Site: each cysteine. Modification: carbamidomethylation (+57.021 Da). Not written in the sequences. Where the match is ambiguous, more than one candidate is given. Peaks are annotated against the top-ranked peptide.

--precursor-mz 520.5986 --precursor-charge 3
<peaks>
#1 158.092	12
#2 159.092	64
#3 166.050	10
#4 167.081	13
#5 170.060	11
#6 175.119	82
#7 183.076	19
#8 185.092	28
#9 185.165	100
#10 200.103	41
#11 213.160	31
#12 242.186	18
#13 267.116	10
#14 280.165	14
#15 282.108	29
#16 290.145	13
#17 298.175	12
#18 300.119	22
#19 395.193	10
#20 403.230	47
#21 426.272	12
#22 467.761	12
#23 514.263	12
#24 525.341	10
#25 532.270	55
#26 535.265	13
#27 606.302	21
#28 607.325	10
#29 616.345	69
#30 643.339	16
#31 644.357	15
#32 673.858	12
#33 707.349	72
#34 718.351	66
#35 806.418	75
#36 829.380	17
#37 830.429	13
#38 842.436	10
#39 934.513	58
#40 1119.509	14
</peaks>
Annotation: y1-NH3 (158.09), imm W (159.09), y1 (175.12), b2-NH3 (183.08), b2 (200.10), internal-LK (242.19), y2 (290.15), y3 (403.23), y4-H2O (514.26), y4 (532.27), b6 (643.34), y5 (718.35), y6-NH3 (829.38), b8 (842.44), y9 (1119.51)
Peptide: AQLKDSAQWELDR [firm, 99%]
Elemental formula: C67H106N20O23
Error: +0.0 ppm
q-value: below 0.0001
Source protein: Amidase family protein (SPO2583, Q5LQB0)
Residues: 329-341
Stretches of unproven order: A1-Q2, L3-K4, D5-S6, A7-Q8
Looks chimeric with: IVDPSIKVTATCVR (3+, m/z 520.29): b2 (213.16), y4 (535.27), y5 (606.30), y6 (707.35), y7 (806.42), y8 (934.51)

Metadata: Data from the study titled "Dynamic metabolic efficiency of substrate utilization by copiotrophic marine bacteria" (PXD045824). Organisms in this study: Alteromonas macleodii and Ruegeria pomeroyi DSS-3. Recorded for this sample: strain: DSS-3; material: cells; medium: acetate. Digest: trypsin. Instrument | Orbitrap Fusion.